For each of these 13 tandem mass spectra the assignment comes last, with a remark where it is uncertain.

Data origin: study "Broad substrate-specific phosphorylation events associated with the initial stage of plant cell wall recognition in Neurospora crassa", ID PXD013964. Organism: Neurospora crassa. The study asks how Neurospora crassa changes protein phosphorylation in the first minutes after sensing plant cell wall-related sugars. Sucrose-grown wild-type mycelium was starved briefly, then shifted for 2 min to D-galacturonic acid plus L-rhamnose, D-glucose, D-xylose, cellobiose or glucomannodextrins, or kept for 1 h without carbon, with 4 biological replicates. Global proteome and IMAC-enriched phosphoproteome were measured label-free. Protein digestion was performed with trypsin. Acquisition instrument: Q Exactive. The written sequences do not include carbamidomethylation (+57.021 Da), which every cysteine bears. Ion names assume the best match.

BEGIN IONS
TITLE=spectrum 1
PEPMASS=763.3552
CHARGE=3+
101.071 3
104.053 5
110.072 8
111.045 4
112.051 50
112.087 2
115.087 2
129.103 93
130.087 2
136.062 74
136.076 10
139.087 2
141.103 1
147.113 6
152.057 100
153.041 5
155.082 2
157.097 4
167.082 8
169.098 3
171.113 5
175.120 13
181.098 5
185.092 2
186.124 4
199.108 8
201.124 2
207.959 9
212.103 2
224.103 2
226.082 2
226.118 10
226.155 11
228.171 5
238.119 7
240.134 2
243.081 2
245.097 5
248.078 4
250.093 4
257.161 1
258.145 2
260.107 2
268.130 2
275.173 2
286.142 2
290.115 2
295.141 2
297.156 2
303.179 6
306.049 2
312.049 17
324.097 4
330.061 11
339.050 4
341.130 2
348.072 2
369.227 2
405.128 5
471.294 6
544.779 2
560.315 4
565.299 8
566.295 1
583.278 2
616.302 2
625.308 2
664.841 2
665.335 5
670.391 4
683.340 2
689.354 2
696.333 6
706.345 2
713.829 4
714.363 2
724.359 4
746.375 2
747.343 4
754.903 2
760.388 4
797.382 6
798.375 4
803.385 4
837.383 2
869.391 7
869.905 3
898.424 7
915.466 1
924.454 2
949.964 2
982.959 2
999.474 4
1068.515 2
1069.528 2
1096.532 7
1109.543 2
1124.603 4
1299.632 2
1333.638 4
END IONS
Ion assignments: 104.05 is imm(M), 112.09 is imm(R-NH3), 175.12 is y1, 228.17 is b2, 565.30 is y5, 583.28 is y11-H3PO4++, 696.33 is y6, 747.34 is y14-H3PO4++, 797.38 is y7, 869.39 is y16-H3PO4++, 898.42 is y8, 999.47 is y9, 1096.53 is y10, 1333.64 is y13-H3PO4
Peptide matches:
1) VKPKPM(ox)CPAS(ph)PTTTMSTTTR 0.90
Error: +1.1 ppm
Organism: Neurospora crassa
Observed mass: 2287.044 Da
Residues whose order the peaks leave open: V1-K2, P3-S10, S16-T19

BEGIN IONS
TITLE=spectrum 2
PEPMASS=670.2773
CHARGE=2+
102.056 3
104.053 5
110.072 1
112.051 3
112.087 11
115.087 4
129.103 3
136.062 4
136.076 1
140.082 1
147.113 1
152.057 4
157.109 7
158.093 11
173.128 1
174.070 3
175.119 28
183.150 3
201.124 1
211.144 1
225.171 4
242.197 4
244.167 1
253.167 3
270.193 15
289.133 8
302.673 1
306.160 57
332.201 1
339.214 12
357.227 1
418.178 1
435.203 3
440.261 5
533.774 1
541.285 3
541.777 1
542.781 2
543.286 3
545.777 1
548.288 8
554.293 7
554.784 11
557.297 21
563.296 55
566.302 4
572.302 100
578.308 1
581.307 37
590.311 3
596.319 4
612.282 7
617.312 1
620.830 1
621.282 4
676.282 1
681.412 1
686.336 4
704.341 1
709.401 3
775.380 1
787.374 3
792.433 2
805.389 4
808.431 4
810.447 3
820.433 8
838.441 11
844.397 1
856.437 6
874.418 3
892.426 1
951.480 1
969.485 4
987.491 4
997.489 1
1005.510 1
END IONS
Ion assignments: 102.06 is imm(E), 104.05 is imm(M), 112.09 is imm(R-NH3), 157.11 is y1-H2O, 158.09 is y1-NH3, 175.12 is y1, 242.20 is a2, 253.17 is b2-NH3, 270.19 is b2, 289.13 is y2-NH3, 306.16 is y2, 339.21 is b3-H3PO4, 418.18 is y3-NH3, 435.20 is y3, 440.26 is b4-H3PO4, 548.29 is y4, 617.31 is y5-H3PO4, 704.34 is y6-H3PO4, 805.39 is y7-H3PO4
Peptide matches:
1) RLS(ph)TSS(ph)IEMR 0.75
2) RLS(ph)TS(ph)SIEMR 0.20
Same sequence; the site is what is uncertain.
Organism: Neurospora crassa
Observed mass: 1338.540 Da

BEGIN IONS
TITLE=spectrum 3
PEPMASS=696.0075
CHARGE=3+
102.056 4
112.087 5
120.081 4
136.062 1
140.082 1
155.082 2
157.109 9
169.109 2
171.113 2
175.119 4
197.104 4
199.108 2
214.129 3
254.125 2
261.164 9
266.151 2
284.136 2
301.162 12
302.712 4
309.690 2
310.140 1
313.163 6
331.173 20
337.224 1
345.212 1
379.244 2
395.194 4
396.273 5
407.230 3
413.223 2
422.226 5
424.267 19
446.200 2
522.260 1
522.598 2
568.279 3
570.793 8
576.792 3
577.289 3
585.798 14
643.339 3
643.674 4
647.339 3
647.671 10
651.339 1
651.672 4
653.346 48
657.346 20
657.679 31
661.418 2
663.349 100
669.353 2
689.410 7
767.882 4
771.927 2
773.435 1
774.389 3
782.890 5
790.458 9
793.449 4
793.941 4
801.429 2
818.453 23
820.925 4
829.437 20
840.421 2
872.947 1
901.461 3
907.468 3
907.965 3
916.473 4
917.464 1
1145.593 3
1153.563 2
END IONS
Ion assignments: 102.06 is imm(E), 112.09 is imm(R-NH3), 155.08 is int GP, 157.11 is y1-H2O, 171.11 is int PT-CO, 175.12 is y1, 197.10 is b2-NH3, 199.11 is int PT, 214.13 is b2, 261.16 is b5++, 266.15 is int PPA, 309.69 is b6++, 331.17 is y3-H3PO4, 345.21 is b7++, 395.19 is int PPAE, 396.27 is a4, 422.23 is y7-H3PO4++, 424.27 is b4, 446.20 is y4-H3PO4, 585.80 is y10-H3PO4++, 661.42 is a7, 663.35 is p-H3PO4+++, 689.41 is b7, 771.93 is b14++, 782.89 is y14-H3PO4++, 790.46 is a8, 801.43 is b8-NH3, 818.45 is b8, 820.93 is b15-NH3++, 829.44 is b15++, 872.95 is b16++, 907.47 is b17-H3PO4++, 907.97 is b17-H3PO4++ isotope, 916.47 is y17-H3PO4++, 1145.59 is b11
Peptide matches:
1) RGPLPPAEPTEQIRDSS(ph)R 0.80
2) RGPLPPAEPTEQIRDS(ph)SR 0.20
Same sequence; the site is what is uncertain.
Organism: Neurospora crassa
Observed mass: 2085.001 Da

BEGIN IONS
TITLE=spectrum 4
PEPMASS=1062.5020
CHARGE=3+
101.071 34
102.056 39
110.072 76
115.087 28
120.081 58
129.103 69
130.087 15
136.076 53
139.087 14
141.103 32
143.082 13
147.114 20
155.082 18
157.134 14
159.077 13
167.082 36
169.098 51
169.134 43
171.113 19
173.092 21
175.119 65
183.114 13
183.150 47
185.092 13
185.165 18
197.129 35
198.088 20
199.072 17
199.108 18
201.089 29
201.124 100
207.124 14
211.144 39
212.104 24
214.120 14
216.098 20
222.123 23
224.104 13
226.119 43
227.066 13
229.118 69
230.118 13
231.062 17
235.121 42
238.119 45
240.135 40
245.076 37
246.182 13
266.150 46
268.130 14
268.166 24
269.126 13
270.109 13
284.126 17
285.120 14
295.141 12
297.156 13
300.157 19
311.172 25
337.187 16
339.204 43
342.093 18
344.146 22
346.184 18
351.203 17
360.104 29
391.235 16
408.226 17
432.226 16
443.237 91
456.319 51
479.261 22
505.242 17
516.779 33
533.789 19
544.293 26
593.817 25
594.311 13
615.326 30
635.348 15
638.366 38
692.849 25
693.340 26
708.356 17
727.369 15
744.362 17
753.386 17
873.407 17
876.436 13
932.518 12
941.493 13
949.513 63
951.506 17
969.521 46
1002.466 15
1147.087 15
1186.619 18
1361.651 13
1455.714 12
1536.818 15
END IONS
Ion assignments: 101.07 is imm(Q), 102.06 is imm(E), 110.07 is imm(H), 120.08 is imm(F), 141.10 is b3-H2O++, 175.12 is y1, 240.14 is int AAP, 268.17 is int GLP, 311.17 is y5-NH3++, 339.20 is int PIQ, 516.78 is y9-H3PO4++, 533.79 is b10++, 593.82 is y11-H3PO4++, 638.37 is y5, 693.34 is y12++, 753.39 is y6, 949.51 is y8, 951.51 is b9-H2O, 969.52 is b9, 1186.62 is y11-H3PO4, 1536.82 is b15
Peptide matches:
1) KLGHSEFGLPIQSAAPS(ph)TPGT(ph)PVDSTFKR 0.50
2) KLGHSEFGLPIQSAAPST(ph)PGT(ph)PVDSTFKR 0.35
Same sequence; the site is what is uncertain.
Organism: Neurospora crassa
Observed mass: 3184.484 Da

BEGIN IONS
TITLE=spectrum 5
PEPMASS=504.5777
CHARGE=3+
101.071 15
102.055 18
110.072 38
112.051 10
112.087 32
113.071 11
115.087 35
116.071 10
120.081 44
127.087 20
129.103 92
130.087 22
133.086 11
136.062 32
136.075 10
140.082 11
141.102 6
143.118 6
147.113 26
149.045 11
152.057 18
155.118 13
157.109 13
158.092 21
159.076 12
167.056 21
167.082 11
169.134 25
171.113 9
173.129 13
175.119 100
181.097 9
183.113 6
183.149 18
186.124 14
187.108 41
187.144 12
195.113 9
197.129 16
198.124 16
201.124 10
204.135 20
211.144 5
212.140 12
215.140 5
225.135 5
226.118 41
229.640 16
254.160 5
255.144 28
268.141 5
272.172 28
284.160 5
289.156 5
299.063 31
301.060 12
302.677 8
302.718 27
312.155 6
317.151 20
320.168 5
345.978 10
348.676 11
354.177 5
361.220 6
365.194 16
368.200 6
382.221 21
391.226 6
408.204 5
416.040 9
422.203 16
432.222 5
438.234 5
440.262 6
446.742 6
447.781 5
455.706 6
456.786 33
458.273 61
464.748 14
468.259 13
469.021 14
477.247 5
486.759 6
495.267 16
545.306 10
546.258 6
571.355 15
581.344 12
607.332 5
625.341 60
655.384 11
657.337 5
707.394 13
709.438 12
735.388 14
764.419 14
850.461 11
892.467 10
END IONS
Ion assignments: 102.06 is imm(E), 112.09 is imm(R-NH3), 157.11 is y1-H2O, 158.09 is y1-NH3, 175.12 is y1, 229.64 is y4++, 361.22 is y3, 422.20 is b8-H3PO4++, 440.26 is y4-H2O, 458.27 is y4, 571.36 is y5, 657.34 is b6-H3PO4
Peptide matches:
1) S(ph)RSESKGELPVSR 0.45
2) SRSES(ph)KGELPVSR 0.30
3) SRS(ph)ESKGELPVSR 0.10
Same sequence; the site is what is uncertain.
Organism: Neurospora crassa
Observed mass: 1510.711 Da

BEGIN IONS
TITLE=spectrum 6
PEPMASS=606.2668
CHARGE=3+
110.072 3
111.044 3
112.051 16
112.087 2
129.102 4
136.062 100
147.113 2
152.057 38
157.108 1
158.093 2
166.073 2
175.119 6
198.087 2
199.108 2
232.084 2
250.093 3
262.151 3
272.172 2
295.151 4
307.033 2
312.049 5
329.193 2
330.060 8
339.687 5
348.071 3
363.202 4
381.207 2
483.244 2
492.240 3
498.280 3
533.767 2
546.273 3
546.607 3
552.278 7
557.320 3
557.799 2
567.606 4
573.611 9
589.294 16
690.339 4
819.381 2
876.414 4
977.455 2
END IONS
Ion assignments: 112.09 is imm(R-NH3), 157.11 is y1-H2O, 158.09 is y1-NH3, 175.12 is y1, 262.15 is y2, 295.15 is y5++, 363.20 is y3, 492.24 is y4, 498.28 is b5-H3PO4, 573.61 is p-H3PO4+++, 589.29 is y5, 690.34 is y6, 819.38 is y7, 876.41 is y8, 977.46 is y9
Peptide matches:
1) S(ph)GSRKPM(ox)TGETPETSR 0.55
2) SGS(ph)RKPM(ox)TGETPETSR 0.40
Same sequence; the site is what is uncertain.
Organism: Neurospora crassa
Observed mass: 1815.779 Da

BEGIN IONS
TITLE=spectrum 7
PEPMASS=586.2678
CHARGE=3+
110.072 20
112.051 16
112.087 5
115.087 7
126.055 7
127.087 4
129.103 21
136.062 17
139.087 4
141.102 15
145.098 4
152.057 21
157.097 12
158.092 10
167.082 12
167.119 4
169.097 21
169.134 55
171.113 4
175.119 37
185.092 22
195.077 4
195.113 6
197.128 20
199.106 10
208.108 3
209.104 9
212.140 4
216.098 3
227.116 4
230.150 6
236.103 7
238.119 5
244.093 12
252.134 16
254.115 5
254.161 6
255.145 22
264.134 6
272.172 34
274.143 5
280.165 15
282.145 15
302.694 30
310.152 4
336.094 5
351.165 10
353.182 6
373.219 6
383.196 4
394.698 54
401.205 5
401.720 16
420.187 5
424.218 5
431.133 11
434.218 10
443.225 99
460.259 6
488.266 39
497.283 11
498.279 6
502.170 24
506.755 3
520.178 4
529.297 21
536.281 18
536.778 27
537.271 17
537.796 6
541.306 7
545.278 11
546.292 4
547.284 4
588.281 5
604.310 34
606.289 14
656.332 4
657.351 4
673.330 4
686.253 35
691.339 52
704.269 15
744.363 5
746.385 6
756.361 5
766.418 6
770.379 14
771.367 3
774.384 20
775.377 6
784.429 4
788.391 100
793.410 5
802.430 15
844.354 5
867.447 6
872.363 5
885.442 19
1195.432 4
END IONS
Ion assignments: 112.09 is imm(R-NH3), 141.10 is a2, 157.10 is int PS-CO, 158.09 is y1-NH3, 167.08 is int PS-H2O, 167.12 is int PP-CO, 169.10 is b2, 171.11 is int TP-CO, 175.12 is y1, 185.09 is int PS, 195.11 is int PP, 199.11 is int TP, 238.12 is b3-H3PO4, 254.16 is y2-H2O, 255.15 is y2-NH3, 264.13 is int PSP-H2O, 272.17 is y2, 274.14 is y5++, 282.15 is int PSP, 336.09 is b3, 353.18 is int PSPA, 373.22 is y3, 394.70 is y8++, 434.22 is y9-H2O++, 443.23 is y9++, 502.17 is b5-H2O, 520.18 is b5, 537.27 is int PSPSPA, 547.28 is y5, 604.31 is y6, 606.29 is b7-H3PO4, 673.33 is y7-H2O, 686.25 is b7-H2O, 691.34 is y7, 704.27 is b7, 770.38 is y8-H2O, 771.37 is y8-NH3, 774.38 is b9-H3PO4, 788.39 is y8, 872.36 is b9, 885.44 is y9
Peptide matches:
1) APS(ph)PSPSPAPPSGSSTPR 0.75
2) APSPS(ph)PSPAPPSGSSTPR 0.20
Same sequence; the site is what is uncertain.
Organism: Neurospora crassa
Observed mass: 1755.782 Da

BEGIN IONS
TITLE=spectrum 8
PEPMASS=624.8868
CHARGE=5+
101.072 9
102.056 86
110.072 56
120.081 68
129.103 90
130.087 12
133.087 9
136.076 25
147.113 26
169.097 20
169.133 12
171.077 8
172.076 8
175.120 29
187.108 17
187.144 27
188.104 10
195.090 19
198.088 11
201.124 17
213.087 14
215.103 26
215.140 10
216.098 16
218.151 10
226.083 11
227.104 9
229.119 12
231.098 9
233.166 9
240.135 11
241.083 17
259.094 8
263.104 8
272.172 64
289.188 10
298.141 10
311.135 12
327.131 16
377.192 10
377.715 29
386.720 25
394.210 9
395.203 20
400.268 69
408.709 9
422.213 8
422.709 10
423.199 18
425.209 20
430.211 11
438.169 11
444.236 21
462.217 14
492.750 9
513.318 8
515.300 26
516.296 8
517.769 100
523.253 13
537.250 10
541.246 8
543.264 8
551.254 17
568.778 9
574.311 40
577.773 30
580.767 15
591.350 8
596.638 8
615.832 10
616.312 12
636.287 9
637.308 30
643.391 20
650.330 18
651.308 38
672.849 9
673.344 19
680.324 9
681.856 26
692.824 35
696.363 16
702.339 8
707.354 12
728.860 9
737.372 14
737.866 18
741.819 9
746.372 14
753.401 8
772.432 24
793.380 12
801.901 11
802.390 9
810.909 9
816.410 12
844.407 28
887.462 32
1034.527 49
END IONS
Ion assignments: 101.07 is imm(Q), 102.06 is imm(E), 110.07 is imm(H), 120.08 is imm(F), 175.12 is y1, 187.14 is int TI-CO, 188.10 is int NT-CO, 195.09 is int GH, 198.09 is int NT-H2O, 201.12 is a2, 213.09 is int TE-H2O, 215.14 is int TI, 216.10 is int NT, 229.12 is b2, 231.10 is int TE, 241.08 is int EE-H2O, 259.09 is int EE, 263.10 is int FD, 272.17 is y2, 377.72 is y6-H2O++, 386.72 is y6++, 395.20 is a4, 400.27 is y3, 422.21 is int GHQV, 422.71 is b8++, 423.20 is b4, 444.24 is y7++, 515.30 is y4, 517.77 is y8++, 543.26 is b11++, 551.25 is b5, 574.31 is y9++, 577.77 is b12-H3PO4++, 615.83 is y10-H2O++, 616.31 is y10-NH3++, 643.39 is y5, 650.33 is b6, 651.31 is b13-H3PO4++, 672.85 is y11-H2O++, 673.34 is y11-NH3++, 681.86 is y11++, 707.35 is b7, 737.37 is y12-H2O++, 737.87 is y12-NH3++, 741.82 is b14-H2O++, 746.37 is y12++, 772.43 is y6, 801.90 is y13-H2O++, 802.39 is y13-NH3++, 810.91 is y13++, 816.41 is a8, 844.41 is b8, 887.46 is y7, 1034.53 is y8
Peptide matches:
1) IDGHQVGHPSGS(ph)FTEENTIFDEKDKPR 0.75
2) IDGHQVGHPS(ph)GSFTEENTIFDEKDKPR 0.15
3) IDGHQVGHPSGSFTEENT(ph)IFDEKDKPR 0.05
Same sequence; the site is what is uncertain.
Organism: Neurospora crassa
Observed mass: 3119.398 Da

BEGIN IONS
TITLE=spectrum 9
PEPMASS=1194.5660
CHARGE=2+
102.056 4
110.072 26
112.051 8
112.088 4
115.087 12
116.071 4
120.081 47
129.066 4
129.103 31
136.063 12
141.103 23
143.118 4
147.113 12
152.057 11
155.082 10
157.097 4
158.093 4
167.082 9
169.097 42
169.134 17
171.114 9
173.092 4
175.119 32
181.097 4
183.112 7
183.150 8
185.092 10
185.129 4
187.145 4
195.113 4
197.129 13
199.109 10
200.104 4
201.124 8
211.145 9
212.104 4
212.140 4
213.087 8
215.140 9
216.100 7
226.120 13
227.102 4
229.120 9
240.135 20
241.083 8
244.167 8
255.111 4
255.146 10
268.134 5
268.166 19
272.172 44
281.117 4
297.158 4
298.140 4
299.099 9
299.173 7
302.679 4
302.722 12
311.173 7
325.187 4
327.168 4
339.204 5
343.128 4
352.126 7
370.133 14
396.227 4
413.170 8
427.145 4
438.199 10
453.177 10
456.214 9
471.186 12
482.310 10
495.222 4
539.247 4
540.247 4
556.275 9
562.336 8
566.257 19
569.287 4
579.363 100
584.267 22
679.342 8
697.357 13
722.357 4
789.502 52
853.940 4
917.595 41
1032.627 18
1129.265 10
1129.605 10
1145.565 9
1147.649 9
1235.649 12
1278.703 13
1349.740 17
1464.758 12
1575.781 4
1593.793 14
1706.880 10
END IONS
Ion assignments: 102.06 is imm(E), 112.09 is imm(R-NH3), 129.07 is b2, 158.09 is y1-NH3, 175.12 is y1, 183.15 is int PL-CO, 195.11 is int PP, 211.15 is int PL, 216.10 is b3, 255.11 is b4-H2O, 255.15 is y2-NH3, 272.17 is y2, 370.13 is b5-H2O, 471.19 is b6-H3PO4, 482.31 is y4, 562.34 is y5-NH3, 579.36 is y5, 584.27 is b7-H3PO4, 697.36 is b8-H3PO4, 789.50 is y7, 853.94 is y15++, 917.60 is y8, 1032.63 is y9, 1145.57 is p-H3PO4++, 1147.65 is y10, 1278.70 is y11, 1349.74 is y12, 1464.76 is y13, 1575.78 is y14-H2O, 1593.79 is y14, 1706.88 is y15
Peptide matches:
1) AGSGDT(ph)LLEDAMDDKPLPPIPR 0.85
2) AGS(ph)GDTLLEDAMDDKPLPPIPR 0.10
Same sequence; the site is what is uncertain.
Error: +4.0 ppm
Organism: Neurospora crassa
Observed mass: 2387.117 Da
Residues whose order the peaks leave open: A1-G2, G4-L7, P16-L17, P19-I20

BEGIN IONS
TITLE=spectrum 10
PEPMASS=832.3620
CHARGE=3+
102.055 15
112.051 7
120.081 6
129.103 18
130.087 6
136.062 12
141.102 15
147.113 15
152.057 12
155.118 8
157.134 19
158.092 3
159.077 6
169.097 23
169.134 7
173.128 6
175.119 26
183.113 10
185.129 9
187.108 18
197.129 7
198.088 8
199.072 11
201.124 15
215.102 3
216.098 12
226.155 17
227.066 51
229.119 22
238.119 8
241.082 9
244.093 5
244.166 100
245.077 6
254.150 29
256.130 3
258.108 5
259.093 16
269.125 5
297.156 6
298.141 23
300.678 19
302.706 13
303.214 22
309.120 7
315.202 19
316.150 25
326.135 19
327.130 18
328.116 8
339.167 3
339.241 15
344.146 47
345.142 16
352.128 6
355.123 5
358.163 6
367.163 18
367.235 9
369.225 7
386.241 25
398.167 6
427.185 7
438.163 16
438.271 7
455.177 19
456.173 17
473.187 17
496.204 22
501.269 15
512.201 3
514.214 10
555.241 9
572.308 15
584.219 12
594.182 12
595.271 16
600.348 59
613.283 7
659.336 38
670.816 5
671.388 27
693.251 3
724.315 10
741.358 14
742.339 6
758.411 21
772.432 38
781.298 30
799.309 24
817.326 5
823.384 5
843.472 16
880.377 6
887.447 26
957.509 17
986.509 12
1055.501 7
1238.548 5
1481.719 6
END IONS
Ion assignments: 102.06 is a1, 129.10 is y1-H2O, 130.09 is y1-NH3, 147.11 is y1, 226.16 is y2-H2O, 227.07 is b2-H2O, 244.17 is y2, 245.08 is b2, 258.11 is int ADA, 315.20 is y3, 316.15 is a3, 326.14 is b3-H2O, 327.13 is int ENT-H2O, 344.15 is b3, 345.14 is int ENT, 358.16 is int VEE, 386.24 is y4, 455.18 is b4-H2O, 473.19 is b4, 501.27 is y5, 572.31 is y6, 584.22 is b5-H2O, 594.18 is int PAS(ph)EE, 659.34 is y7, 693.25 is int PAS(ph)EEV, 741.36 is y15-H3PO4++, 758.41 is y8, 799.31 is b7-H2O, 817.33 is b7, 887.45 is y9, 986.51 is y10, 1481.72 is y15-H3PO4
Peptide matches:
1) (ac)-SDVEENTVPAS(ph)EEVEVSADAAPK 0.98
Error: +0.2 ppm
Organism: Neurospora crassa
Observed mass: 2494.064 Da
Residues whose order the peaks leave open: S1-D2, E5-T7, V8-E13

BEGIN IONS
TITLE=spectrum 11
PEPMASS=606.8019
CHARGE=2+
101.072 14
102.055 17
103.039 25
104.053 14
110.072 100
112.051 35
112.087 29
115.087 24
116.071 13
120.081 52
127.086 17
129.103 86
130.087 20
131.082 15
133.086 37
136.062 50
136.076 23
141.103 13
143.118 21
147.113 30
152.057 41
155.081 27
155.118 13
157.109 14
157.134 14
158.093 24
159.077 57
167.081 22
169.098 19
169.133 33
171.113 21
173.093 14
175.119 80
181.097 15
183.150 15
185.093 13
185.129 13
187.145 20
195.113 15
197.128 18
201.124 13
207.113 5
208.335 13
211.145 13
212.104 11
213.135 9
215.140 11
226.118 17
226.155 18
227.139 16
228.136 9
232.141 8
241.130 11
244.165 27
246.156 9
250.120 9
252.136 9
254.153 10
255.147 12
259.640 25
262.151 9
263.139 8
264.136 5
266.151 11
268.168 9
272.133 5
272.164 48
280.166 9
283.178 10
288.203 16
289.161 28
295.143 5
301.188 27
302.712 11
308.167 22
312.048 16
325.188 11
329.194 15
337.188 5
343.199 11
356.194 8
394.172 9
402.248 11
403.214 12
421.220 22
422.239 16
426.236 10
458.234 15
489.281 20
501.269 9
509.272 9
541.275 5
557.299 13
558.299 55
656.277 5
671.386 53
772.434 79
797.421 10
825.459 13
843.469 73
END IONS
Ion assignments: 112.09 is imm(R-NH3), 131.08 is a2, 157.11 is y1-H2O, 158.09 is y1-NH3, 159.08 is b2, 175.12 is y1, 228.14 is int IGG, 232.14 is y2, 244.17 is a3, 254.15 is b3-H2O, 272.13 is y3-NH3, 272.16 is b3, 289.16 is y3, 325.19 is b4-H2O, 343.20 is b4, 402.25 is y4, 422.24 is y9-H3PO4++, 426.24 is b5-H2O, 489.28 is y5, 558.30 is y6-H3PO4, 656.28 is y6, 671.39 is y7-H3PO4, 772.43 is y8-H3PO4, 843.47 is y9-H3PO4
Peptide matches:
1) TGLATLS(ph)SIGGR 0.95
Error: -1.5 ppm
Organism: Neurospora crassa
Observed mass: 1211.589 Da
Residues whose order the peaks leave open: T1-G2, T5-L6

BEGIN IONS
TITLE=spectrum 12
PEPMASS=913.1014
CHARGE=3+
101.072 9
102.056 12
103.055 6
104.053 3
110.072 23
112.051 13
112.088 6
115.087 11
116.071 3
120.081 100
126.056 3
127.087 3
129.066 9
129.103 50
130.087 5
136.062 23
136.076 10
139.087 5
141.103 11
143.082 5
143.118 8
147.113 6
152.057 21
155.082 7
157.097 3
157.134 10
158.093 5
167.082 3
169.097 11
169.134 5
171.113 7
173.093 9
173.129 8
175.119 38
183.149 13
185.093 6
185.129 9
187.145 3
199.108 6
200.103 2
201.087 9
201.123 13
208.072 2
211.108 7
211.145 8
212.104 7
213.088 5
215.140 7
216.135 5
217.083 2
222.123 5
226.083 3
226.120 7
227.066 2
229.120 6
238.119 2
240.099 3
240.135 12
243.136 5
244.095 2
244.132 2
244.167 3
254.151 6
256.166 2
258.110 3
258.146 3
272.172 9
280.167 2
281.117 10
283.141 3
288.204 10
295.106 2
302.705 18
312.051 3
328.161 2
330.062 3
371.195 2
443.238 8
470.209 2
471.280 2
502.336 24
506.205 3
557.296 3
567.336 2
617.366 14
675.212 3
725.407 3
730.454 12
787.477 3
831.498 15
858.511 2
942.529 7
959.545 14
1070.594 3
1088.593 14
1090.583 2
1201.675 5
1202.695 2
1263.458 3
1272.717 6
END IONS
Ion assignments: 101.07 is imm(Q), 102.06 is a1, 112.09 is imm(R-NH3), 158.09 is y1-NH3, 175.12 is y1, 226.08 is b2-H2O, 227.07 is b2-NH3, 244.10 is b2, 256.17 is int IAA, 283.14 is int PNA, 288.20 is y2, 371.20 is int LEQ, 471.28 is y8-H2O++, 502.34 is y4, 617.37 is y5, 675.21 is b6-H2O, 730.45 is y6, 831.50 is y7, 942.53 is y8-NH3, 959.55 is y8, 1070.59 is y9-H2O, 1088.59 is y9, 1201.68 is y10, 1263.46 is b11-H2O, 1272.72 is y11
Peptide matches:
1) ENS(ph)PNAEDKTDIAALEQTLDTLIR 0.90
Error: -1.1 ppm
Organism: Neurospora crassa
Observed mass: 2736.282 Da
Residues whose order the peaks leave open: E1-N2, S3-A13, T21-L22

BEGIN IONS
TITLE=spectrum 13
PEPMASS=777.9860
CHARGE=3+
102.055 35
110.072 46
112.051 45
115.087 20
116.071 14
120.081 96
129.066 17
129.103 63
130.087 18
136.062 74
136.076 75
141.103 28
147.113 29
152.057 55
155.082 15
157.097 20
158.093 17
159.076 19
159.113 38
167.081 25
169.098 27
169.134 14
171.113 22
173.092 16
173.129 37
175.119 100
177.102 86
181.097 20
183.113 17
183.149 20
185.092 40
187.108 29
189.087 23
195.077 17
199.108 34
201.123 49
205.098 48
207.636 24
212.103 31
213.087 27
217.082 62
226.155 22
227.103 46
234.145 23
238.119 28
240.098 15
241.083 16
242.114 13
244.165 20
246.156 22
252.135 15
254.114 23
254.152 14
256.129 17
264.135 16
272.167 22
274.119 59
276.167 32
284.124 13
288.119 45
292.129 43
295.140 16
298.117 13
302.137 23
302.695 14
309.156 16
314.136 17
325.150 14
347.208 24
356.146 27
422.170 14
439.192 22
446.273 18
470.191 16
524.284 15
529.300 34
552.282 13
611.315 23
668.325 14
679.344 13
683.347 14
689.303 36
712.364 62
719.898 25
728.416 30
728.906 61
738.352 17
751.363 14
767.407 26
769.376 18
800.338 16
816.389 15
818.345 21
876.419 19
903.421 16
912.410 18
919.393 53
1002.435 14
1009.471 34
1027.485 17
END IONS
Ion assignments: 102.06 is imm(E), 120.08 is imm(F), 136.08 is imm(Y), 158.09 is y1-NH3, 175.12 is y1, 177.10 is a2, 205.10 is b2, 264.14 is a3, 274.12 is b3-H2O, 276.17 is y2, 284.12 is int SVD-H2O, 292.13 is b3, 302.14 is int SVD, 347.21 is y3, 356.15 is int PEE, 446.27 is y4, 470.19 is int PEEN, 689.30 is y5, 800.34 is y6-H2O, 818.35 is y6, 919.39 is y7, 1002.44 is y8-CH4SO
Peptide matches:
1) GFSVDPEENAGYM(ox)TEY(ph)VATR 0.90
Error: -1.8 ppm
Organism: Neurospora crassa
Observed mass: 2330.936 Da
Residues whose order the peaks leave open: G1-F2, V4-M13